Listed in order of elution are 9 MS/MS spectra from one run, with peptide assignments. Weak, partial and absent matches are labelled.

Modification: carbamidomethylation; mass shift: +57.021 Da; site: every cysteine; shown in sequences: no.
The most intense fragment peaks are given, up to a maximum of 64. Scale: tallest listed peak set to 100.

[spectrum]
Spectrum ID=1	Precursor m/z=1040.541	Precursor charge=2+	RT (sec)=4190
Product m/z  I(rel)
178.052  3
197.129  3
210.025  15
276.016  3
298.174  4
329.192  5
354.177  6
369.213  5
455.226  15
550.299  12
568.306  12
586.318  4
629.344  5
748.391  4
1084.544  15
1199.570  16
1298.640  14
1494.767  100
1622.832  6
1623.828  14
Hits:
  LTTAAGAPVVDNQNVQTAGPR (prob. 90%)
Chemical formula: C87H146N28O31
Matched intensity: 71%
Cleavages seen: 6 of 20
Source protein: Catalase A (katA, O52762)
Position in protein: 7-27
Precursor neutral mass: 2079.067 Da
Stretches of unproven order: L1-A5, G6-A7, P8-V9, N12-A18, G19-R21
Labelled peaks: {"1494.767": "y14", "1199.570": "y11", "1084.544": "y10", "1298.640": "y12", "568.306": "b7-H2O", "1622.832": "y16", "369.213": "b4-H2O", "329.192": "y3", "298.174": "b3-H2O", "586.318": "b7", "197.129": "b2-H2O"}

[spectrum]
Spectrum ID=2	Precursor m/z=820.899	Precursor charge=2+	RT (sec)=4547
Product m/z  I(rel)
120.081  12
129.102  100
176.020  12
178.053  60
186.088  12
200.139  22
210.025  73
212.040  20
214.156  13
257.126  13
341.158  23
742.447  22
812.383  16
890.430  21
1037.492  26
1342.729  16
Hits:
  FSQQLFGHVQQHQG (prob. 60%)
Precursor neutral mass: 1639.783 Da
Labelled peaks: {"1037.492": "y9", "341.158": "y3", "890.430": "y8", "812.383": "precursor-NH3^2", "186.088": "y2-H2O", "120.081": "immonium F"}

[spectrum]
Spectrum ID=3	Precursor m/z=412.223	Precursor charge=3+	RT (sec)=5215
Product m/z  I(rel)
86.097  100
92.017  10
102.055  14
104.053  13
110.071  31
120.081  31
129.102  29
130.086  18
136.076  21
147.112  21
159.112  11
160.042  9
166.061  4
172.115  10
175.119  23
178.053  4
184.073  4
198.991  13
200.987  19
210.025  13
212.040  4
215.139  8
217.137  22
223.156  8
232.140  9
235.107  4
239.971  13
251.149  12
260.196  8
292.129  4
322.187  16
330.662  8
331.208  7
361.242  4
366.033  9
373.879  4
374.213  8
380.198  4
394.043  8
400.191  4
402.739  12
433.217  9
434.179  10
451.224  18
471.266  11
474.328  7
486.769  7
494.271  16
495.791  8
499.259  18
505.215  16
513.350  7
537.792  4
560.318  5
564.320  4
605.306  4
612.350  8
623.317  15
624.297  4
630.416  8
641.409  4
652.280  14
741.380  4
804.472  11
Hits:
  RADGVLEYVGR (prob. 99%)
Chemical formula: C53H87N17O17
Matched intensity: 32%
Cleavages seen: 7 of 10
Source protein: PvdL (pvdL, Q9I157)
Position in protein: 4110-4120
Precursor neutral mass: 1233.647 Da
Stretches of unproven order: R1-G4
Labelled peaks: {"86.097": "immonium L/I", "175.119": "y1", "136.076": "immonium Y", "499.259": "b5", "494.271": "y4", "623.317": "y5", "102.055": "immonium E", "471.266": "a5", "232.140": "y2", "612.350": "b6", "331.208": "y3", "741.380": "b7", "400.191": "b4", "605.306": "y5-H2O"}

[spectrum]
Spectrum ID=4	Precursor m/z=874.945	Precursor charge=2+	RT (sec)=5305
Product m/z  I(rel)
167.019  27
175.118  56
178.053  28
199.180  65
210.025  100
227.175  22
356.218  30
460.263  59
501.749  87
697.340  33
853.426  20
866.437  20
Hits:
  LIELYDEQGIDRER (prob. 90%)
Chemical formula: C75H121N21O27
Matched intensity: 68%
Cleavages seen: 5 of 13
Source protein: Transaldolase (tal, Q9I047)
Position in protein: 108-121
Precursor neutral mass: 1747.875 Da
Stretches of unproven order: L4-D6, E7-D11, R12-E13
Labelled peaks: {"501.749": "y8^2", "199.180": "a2", "460.263": "y3", "175.118": "y1", "697.340": "y11^2", "356.218": "b3", "227.175": "b2", "866.437": "precursor-NH3^2"}

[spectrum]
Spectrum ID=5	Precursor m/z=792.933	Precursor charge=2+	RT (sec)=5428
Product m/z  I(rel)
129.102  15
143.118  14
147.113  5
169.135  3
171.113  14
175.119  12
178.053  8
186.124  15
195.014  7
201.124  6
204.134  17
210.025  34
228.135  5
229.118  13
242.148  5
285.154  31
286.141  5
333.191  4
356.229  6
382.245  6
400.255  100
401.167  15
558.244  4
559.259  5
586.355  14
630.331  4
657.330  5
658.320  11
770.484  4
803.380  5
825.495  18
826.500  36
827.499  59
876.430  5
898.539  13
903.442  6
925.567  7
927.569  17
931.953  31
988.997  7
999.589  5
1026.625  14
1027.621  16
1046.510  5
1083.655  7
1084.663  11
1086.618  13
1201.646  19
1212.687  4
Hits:
  GLNVDSTGAAISVPVGK (prob. 98%)
Chemical formula: C68H117N19O24
Matched intensity: 42%
Cleavages seen: 11 of 16
Source protein: ATP synthase subunit beta (atpD, Q9HT20)
Position in protein: 64-80
Precursor neutral mass: 1583.851 Da
Stretches of unproven order: G1-L2, G8-A9, A10-I11, S12-V13, P14-V15
Labelled peaks: {"400.255": "y4", "285.154": "b3", "1201.646": "y13", "204.134": "y2", "129.102": "y1-H2O", "186.124": "y2-H2O", "586.355": "y6", "171.113": "b2", "143.118": "a2", "1086.618": "y12", "898.539": "y10", "382.245": "y4-H2O", "147.113": "y1", "999.589": "y11", "770.484": "y8"}

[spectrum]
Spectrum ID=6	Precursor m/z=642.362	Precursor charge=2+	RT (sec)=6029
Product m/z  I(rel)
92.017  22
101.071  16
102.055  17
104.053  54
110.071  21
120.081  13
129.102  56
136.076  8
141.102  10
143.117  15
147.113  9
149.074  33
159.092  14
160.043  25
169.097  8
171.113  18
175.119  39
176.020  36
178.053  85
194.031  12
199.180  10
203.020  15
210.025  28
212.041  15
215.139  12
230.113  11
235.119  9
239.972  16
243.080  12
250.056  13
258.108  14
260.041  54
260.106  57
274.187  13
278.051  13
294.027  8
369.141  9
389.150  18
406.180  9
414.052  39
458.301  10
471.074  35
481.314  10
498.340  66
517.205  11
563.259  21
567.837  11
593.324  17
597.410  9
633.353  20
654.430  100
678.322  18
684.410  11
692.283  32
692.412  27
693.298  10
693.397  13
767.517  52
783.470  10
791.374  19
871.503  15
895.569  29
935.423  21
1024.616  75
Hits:
  MQEQLGVPLLR (prob. 99%)
Chemical formula: C56H98N16O16S
Matched intensity: 39%
Cleavages seen: 7 of 10
Source protein: Probable transcriptional regulator (PA3225, Q9HZ15)
Position in protein: 44-54
Precursor neutral mass: 1282.709 Da
Stretches of unproven order: M1-Q2, P8-L10
Labelled peaks: {"654.430": "y6", "1024.616": "y9", "498.340": "y4", "260.106": "b2", "104.053": "immonium M", "767.517": "y7", "175.119": "y1", "895.569": "y8", "633.353": "precursor-H2O^2", "389.150": "b3", "102.055": "immonium E", "101.071": "immonium Q", "243.080": "b2-NH3", "567.837": "y10-H2O^2", "517.205": "b4", "481.314": "y4-NH3", "597.410": "y5"}

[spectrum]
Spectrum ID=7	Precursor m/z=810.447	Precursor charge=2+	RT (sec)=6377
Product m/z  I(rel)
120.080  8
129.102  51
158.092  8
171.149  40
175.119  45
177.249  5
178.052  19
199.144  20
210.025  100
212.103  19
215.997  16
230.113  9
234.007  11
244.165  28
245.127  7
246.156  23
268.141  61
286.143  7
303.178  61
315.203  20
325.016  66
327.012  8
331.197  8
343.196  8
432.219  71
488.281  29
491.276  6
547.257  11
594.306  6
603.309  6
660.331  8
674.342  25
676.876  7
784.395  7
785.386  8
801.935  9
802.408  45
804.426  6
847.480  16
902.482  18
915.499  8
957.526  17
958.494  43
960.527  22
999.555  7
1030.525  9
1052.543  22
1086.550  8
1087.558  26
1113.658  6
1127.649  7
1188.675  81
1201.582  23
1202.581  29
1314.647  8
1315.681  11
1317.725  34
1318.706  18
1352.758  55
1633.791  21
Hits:
  [Gln->pyro-Glu]-QRPQAVALILDEQR (prob. 99%)
Chemical formula: C70H118N22O22
Matched intensity: 35%
Cleavages seen: 8 of 13
Source protein: Pyoverdine synthetase D (pvdD, Q9I182)
Precursor neutral mass: 1618.879 Da
Stretches of unproven order: Q1-R2, P3-Q4, A5-V6, A7-L8, L10-D11
Labelled peaks: {"1188.675": "b11", "432.219": "y3", "268.141": "b2", "303.178": "y2", "1352.758": "y12", "175.119": "y1", "1317.725": "b12", "957.526": "y8", "847.480": "b8", "801.935": "precursor-NH3^2", "660.331": "y5", "158.092": "y1-NH3", "676.876": "y12^2", "1127.649": "y10"}
Probably mixed in: VVINKENTTIIDGAGVQADIEAR/3 at m/z 809.43, with b2 199.144, y2 246.156, y4 488.281, y5 603.309, y7 802.408, y9 958.494, b9 999.555, y11 1086.550, y12 1201.582

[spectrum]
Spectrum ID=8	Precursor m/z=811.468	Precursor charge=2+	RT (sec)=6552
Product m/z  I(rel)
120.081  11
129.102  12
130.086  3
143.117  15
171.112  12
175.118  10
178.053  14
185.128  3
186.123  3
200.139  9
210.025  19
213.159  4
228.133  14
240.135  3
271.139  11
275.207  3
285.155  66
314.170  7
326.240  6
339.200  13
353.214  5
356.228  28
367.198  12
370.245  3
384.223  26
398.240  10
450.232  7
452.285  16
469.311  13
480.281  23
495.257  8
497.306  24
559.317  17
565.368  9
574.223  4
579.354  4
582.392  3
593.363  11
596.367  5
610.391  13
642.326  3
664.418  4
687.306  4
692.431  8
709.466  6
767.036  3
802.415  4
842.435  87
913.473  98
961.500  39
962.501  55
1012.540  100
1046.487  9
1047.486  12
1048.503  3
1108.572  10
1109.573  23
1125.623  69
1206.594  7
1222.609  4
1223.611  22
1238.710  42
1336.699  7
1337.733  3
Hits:
  LGNVLLVAPADEIAAR (prob. 99%)
Chemical formula: C72H124N20O22
Matched intensity: 66%
Cleavages seen: 9 of 15
Source protein: Fimbrial assembly protein PilQ (pilQ, P34750)
Position in protein: 345-360
Precursor neutral mass: 1620.921 Da
Stretches of unproven order: L1-G2, P9-D11, E12-A15
Labelled peaks: {"1012.540": "y10", "913.473": "y9", "842.435": "y8", "1125.623": "y11", "285.155": "b3", "1238.710": "y12", "356.228": "a4", "384.223": "b4", "497.306": "b5", "480.281": "b5-NH3", "559.317": "y5", "143.117": "a2", "610.391": "b6", "469.311": "a5", "339.200": "int(VAPA)", "367.198": "b4-NH3", "171.112": "b2", "593.363": "b6-NH3", "271.139": "int(GNV)", "175.118": "y1", "692.431": "b7-NH3", "314.170": "int(EIA)", "326.240": "int(VLL)", "213.159": "int(VL)", "185.128": "int(IA)", "582.392": "a6", "240.135": "int(APA)"}
Probably mixed in: GLNLNFPMSEELKK/2 at m/z 810.43, with y2 275.207, b4 398.240, y8 961.500, y9 1108.572, y10 1222.609

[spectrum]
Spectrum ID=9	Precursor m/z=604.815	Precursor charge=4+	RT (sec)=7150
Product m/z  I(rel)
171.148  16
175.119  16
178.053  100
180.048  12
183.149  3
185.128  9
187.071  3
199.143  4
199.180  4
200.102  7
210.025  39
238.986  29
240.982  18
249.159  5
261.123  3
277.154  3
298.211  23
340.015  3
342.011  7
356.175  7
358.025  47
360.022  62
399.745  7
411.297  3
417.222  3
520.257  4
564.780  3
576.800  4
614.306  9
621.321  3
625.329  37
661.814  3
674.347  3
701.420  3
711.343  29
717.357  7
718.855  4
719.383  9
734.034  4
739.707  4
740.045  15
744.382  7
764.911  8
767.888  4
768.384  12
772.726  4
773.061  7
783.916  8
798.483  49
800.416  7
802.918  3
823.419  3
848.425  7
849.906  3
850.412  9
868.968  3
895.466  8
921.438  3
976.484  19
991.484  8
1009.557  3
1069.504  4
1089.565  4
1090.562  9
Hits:
  DAVEQHGIAFVPLSDELTYRR (prob. 90%)
Chemical formula: C107H166N30O34
Matched intensity: 12%
Cleavages seen: 8 of 20
Precursor neutral mass: 2415.231 Da
Stretches of unproven order: D1-A2, V3-H6, G7-I8, F10-V11, S14-R20
Labelled peaks: {"625.329": "y10^2", "175.119": "y1", "850.412": "b8", "783.916": "y13^2", "576.800": "y9^2", "520.257": "y8^2", "417.222": "y10^3", "868.968": "y15^2", "921.438": "b9", "187.071": "b2"}

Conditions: Derived from Pseudomonas aeruginosa PAO1. Cells lysed by sonication; protein precipitated with ammonium acetate in methanol, reduced, alkylated and digested with trypsin; nanoLC-MS/MS on an EASY-nLC 1000 with a Q Exactive Plus, label-free shotgun proteomics. Recorded for this sample: strain: PAO1; material: cell lysate; medium: iron-starvation medium. Enzymatic digestion was performed using trypsin.